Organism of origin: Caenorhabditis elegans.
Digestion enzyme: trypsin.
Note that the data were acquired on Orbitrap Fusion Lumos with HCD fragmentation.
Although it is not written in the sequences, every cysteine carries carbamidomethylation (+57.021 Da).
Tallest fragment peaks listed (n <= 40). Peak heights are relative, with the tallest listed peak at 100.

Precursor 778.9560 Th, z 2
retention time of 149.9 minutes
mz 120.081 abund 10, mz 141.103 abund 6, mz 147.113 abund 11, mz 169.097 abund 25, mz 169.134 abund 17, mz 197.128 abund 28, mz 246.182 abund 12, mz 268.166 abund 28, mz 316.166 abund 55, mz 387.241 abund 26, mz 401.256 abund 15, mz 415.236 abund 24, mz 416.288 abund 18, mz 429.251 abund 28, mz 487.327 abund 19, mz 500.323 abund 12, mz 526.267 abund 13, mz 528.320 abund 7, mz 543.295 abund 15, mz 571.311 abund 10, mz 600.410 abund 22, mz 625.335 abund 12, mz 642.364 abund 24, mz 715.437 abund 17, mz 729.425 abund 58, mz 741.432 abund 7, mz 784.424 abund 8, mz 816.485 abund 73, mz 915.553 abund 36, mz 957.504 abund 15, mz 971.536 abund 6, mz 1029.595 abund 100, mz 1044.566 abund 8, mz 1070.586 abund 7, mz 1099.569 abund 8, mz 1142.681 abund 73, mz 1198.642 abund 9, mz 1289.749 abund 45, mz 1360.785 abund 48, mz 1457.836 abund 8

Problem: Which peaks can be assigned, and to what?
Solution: 147.113 (y1 +K) | 246.182 (y2 +V) | 416.288 (y4 +GL) | 487.327 (y5 +A) | 600.410 (y6 +I) | 715.437 (y7 +D) | 816.485 (y8 +T) | 915.553 (y9 +V) | 1029.595 (y10 +N) | 1142.681 (y11 +L) | 1289.749 (y12 +F) | 1360.785 (y13 +A) | 1457.836 (y14 +P) | 729.425 (y14++) | 197.128 (b2 +VP) | 268.166 (b3 +A) | 415.236 (b4 +F) | 528.320 (b5 +L) | 642.364 (b6 +N) | 741.432 (b7 +V) | 957.504 (b9 +TD) | 1070.586 (b10 +I) | 1198.642 (b12 +AG) | 625.335 (b6-NH3) | 169.134 (a2) | 387.241 (a4) | 500.323 (a5) | 141.103 (PA-CO internal) | 169.097 (PA internal) | 316.166 (PAF internal) | 429.251 (PAFL internal) | 543.295 (PAFLN internal) | 120.081 (imm(F))

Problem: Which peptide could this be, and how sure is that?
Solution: VPAFLNVTDIAGLVK
Confidence: secure
Also possible: nothing close

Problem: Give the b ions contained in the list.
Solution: b2, b3, b4, b5, b6, b7, b9, b10 and b12.

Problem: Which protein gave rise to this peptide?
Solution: Obg-like ATPase 1 (ola-1, P91917), residues 83 to 97.